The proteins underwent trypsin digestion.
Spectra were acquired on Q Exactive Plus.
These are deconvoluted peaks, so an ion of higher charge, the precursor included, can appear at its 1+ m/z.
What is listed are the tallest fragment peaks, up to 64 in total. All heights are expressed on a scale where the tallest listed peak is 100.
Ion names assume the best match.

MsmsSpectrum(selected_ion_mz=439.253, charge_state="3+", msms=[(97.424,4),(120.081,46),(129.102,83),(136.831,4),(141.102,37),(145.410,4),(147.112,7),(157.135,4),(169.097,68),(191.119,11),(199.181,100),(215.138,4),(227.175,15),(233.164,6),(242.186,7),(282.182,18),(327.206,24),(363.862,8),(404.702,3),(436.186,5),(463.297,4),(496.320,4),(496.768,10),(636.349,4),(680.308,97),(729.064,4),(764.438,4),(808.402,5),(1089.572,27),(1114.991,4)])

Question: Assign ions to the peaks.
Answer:
y1: 147.112
y3: 436.186
y5: 680.308
y6: 808.402
y6^2+: 404.702
y8^2+: 496.768
y9: 1089.572
y9^3+: 363.862
b2: 227.175
y1-H2O: 129.102
a2: 199.181
internal PA-CO: 141.102
internal PA: 169.097
internal LK: 242.186
internal LPA: 282.182
Imm-F: 120.081

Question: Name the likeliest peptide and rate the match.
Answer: LLPALKPFC[Carbamidomethyl]EK (99%)